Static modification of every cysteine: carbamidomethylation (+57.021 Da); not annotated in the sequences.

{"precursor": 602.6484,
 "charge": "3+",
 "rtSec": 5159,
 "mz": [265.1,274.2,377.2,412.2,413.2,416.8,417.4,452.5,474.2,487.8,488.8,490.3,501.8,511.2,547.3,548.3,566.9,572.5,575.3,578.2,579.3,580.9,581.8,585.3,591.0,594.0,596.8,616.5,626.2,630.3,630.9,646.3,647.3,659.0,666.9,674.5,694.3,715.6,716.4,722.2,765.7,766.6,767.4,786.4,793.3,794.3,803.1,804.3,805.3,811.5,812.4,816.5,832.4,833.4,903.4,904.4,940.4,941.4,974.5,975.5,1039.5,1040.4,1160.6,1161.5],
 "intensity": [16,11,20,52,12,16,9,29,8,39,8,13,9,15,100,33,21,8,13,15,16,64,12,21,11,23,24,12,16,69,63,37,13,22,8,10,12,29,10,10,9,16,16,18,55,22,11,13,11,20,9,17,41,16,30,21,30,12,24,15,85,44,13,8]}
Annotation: y3 at 377.2; y4 at 490.3; y5 at 547.3; y5++ at 274.2; y6 at 646.3; y7 at 832.4; y7++ at 416.8; y9++ at 501.8; y14++ at 811.5; b5 at 578.2; b7 at 804.3; b9 at 974.5; b9++ at 487.8; b10 at 1160.6; b10++ at 580.9; b11++ at 630.3; b12++ at 659.0; b13++ at 715.6; b7-H2O at 786.4; y8++ or b8++ at 452.5; y8 or b8 at 903.4; precursor-H2O+++ at 596.8; y5 13C at 548.3; y6 13C at 647.3; y7 13C at 833.4; b9 13C at 975.5; b10 13C at 1161.5
Best hit: IAYTEPEVAWVGLTEK
Estimated confidence: 99%
Monoisotopic mass: 1804.9247 Da
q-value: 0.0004
Protein match: Dihydrolipoyl dehydrogenase (lpdA, P0A9P2)
Position in protein: 350-365
Protein's organism: Escherichia coli

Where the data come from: The origin of the sample is Escherichia coli. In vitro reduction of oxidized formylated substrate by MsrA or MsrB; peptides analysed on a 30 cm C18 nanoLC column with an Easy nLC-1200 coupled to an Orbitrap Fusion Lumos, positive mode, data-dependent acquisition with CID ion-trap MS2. Sample details: method: C18 nanoLC, Orbitrap Fusion Lumos, positive mode, DDA CID. Digested with trypsin. Dissociation method: CID. MS2 resolution: low (0.5 m/z tolerance).